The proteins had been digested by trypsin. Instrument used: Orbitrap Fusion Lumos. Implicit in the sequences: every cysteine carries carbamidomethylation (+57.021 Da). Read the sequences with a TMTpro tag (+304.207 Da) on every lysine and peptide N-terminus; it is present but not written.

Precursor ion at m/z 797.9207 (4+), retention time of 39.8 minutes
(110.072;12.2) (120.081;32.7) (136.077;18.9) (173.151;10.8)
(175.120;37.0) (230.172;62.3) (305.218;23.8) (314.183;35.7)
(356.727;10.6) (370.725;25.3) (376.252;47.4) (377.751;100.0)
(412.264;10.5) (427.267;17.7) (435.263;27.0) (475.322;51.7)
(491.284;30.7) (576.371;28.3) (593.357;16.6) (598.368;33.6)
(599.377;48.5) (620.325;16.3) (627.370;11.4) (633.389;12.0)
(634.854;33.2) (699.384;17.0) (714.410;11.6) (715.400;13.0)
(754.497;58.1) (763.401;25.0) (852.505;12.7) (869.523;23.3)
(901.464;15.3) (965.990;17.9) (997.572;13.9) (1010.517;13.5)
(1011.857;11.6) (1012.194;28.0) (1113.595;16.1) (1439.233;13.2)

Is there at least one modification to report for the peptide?
No, nothing to report.

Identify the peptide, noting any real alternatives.
1) ADETKDEQFEEYVQNFKR (0.90)

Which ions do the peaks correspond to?
377.75 [y_3^2] | 754.50 [y_3] | 376.25 [b_1] | 175.12 [y_1] | 634.85 [b_6^2] | 120.08 [imm(F)] | 491.28 [b_2] | 763.40 [b_8^2] | 305.22 [whole tag] | 136.08 [imm(Y)] | 965.99 [b_11^2] | 699.38 [b_7^2] | 620.33 [b_3] | 901.46 [b_10^2]

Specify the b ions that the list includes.
b1, b2, b3, b6, b7, b8, b10 and b11.